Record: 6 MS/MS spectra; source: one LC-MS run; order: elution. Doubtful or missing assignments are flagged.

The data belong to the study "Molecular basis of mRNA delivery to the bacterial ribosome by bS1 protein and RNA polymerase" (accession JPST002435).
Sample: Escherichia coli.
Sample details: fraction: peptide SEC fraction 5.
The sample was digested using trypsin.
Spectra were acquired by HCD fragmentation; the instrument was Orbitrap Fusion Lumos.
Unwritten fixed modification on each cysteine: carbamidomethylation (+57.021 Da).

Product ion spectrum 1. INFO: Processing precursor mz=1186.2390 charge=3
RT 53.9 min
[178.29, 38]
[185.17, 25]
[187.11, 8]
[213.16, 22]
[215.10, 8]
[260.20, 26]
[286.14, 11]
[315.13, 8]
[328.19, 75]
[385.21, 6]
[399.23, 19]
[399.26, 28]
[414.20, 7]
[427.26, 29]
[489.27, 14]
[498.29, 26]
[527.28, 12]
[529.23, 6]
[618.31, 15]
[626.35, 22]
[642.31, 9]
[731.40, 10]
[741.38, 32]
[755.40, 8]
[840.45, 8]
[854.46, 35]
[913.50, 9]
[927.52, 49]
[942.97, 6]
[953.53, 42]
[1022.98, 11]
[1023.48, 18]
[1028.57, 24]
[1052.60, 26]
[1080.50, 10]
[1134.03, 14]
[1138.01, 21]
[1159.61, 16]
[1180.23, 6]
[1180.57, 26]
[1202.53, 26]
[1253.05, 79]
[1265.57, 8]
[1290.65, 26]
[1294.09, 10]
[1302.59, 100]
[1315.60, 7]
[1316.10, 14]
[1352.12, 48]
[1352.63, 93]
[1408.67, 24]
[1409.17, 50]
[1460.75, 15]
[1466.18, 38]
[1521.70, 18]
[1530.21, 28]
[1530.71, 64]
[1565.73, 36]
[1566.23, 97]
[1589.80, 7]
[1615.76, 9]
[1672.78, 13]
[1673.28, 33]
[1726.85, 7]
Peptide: unassigned
Neutral mass: 3555.695 Da

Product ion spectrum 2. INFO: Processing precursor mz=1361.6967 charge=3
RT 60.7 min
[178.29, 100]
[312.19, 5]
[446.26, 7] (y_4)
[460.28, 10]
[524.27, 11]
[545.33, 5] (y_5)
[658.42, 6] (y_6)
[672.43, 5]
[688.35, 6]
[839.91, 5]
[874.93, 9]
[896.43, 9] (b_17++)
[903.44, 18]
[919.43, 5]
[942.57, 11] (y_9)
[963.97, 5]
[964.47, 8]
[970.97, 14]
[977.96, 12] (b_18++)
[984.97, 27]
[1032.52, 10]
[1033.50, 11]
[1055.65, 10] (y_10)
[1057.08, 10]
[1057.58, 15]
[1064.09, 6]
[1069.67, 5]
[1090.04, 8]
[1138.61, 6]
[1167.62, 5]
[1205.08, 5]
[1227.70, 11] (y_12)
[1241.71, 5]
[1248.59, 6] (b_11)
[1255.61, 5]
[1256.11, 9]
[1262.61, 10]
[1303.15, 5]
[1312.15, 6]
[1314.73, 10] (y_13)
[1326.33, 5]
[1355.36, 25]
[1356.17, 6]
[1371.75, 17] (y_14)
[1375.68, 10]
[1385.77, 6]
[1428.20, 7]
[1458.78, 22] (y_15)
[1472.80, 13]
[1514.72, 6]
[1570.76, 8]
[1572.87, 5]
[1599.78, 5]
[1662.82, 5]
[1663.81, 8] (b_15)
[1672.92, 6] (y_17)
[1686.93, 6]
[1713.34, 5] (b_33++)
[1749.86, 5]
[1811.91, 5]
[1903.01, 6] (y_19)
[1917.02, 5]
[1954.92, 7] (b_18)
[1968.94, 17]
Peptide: ISEETHHALTELSTNAGYP[Oxidation]ITETLSGSGDLGQVLVDAIK
How sure: 40%
Neutral mass: 4082.068 Da

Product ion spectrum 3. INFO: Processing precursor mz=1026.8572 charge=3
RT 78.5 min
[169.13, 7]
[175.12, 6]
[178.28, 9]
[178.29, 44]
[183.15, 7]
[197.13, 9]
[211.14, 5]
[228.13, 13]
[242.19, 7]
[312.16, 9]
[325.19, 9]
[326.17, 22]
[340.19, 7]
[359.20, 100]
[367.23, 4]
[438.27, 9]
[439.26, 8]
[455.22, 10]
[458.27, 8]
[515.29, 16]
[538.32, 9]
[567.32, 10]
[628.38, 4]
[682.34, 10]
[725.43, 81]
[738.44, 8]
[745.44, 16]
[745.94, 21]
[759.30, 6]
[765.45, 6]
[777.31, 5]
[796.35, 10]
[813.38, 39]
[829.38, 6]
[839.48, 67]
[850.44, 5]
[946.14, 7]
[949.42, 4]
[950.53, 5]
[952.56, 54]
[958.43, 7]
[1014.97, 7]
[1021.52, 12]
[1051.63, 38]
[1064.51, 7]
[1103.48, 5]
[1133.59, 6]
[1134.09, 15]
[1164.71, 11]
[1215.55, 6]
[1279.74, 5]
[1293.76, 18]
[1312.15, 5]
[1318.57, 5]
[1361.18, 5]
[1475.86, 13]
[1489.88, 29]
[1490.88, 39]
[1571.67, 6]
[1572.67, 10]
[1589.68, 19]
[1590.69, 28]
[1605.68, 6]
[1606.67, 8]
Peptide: unassigned
Neutral mass: 3077.550 Da

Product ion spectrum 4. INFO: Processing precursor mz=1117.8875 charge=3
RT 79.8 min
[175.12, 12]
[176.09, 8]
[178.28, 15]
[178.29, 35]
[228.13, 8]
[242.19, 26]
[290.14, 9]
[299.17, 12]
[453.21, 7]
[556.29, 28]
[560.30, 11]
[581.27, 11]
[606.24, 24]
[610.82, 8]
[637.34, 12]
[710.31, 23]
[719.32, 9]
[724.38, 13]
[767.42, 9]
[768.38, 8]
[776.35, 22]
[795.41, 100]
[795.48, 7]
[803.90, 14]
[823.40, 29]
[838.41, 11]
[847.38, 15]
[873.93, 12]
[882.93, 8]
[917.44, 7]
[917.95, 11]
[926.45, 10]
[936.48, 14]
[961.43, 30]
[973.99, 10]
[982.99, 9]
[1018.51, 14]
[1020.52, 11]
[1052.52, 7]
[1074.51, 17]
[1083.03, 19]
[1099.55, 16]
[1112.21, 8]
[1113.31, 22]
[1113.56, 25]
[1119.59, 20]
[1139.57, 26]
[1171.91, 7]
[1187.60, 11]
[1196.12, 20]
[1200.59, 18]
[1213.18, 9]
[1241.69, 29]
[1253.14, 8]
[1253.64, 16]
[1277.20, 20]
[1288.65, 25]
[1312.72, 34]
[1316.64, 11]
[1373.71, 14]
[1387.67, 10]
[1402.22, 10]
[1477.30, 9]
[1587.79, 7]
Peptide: unidentified
Neutral mass: 3350.641 Da

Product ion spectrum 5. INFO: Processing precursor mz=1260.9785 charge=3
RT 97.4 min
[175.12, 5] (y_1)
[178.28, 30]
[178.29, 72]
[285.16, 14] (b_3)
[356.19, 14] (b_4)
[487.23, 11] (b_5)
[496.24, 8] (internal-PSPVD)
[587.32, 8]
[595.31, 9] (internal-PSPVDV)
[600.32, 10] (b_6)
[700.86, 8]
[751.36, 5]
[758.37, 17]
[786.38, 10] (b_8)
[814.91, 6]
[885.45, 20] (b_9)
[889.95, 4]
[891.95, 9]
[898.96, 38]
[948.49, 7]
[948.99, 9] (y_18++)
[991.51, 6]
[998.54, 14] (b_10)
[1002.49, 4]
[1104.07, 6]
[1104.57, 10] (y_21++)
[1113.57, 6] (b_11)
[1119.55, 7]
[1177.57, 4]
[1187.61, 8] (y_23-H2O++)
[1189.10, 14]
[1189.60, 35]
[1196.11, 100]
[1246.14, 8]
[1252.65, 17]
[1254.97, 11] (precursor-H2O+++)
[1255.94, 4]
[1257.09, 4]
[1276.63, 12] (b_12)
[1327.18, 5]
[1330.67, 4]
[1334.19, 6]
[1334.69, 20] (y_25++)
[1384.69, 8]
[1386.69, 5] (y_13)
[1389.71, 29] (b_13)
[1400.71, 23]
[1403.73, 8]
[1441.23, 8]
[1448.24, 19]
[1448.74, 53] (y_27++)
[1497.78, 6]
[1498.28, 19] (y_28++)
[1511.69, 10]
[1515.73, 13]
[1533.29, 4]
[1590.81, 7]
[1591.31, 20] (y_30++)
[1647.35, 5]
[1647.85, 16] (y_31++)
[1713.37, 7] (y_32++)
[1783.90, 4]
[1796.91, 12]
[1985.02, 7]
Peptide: GVQAMLDAVIDYLPSPVDVP[Oxidation]AINGILDDGKDTPAER
How sure: 30%
Neutral mass: 3779.914 Da

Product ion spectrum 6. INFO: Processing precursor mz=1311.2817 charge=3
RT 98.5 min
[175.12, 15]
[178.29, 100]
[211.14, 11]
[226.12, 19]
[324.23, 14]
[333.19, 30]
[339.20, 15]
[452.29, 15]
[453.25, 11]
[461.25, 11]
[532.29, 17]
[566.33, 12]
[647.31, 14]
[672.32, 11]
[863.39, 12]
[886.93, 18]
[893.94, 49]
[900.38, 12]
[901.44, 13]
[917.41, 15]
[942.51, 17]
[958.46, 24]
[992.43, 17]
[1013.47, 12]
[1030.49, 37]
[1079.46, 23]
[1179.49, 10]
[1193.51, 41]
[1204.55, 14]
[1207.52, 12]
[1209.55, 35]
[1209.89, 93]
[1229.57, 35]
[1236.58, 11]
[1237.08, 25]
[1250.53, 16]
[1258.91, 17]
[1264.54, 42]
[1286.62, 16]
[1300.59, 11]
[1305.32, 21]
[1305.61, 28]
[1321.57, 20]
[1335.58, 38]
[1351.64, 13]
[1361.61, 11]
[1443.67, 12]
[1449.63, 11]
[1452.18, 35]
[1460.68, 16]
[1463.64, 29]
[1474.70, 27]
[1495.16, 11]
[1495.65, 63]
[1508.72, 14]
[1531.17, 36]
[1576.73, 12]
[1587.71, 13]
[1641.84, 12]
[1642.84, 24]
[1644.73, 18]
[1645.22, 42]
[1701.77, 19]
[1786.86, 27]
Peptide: unidentified
Neutral mass: 3930.823 Da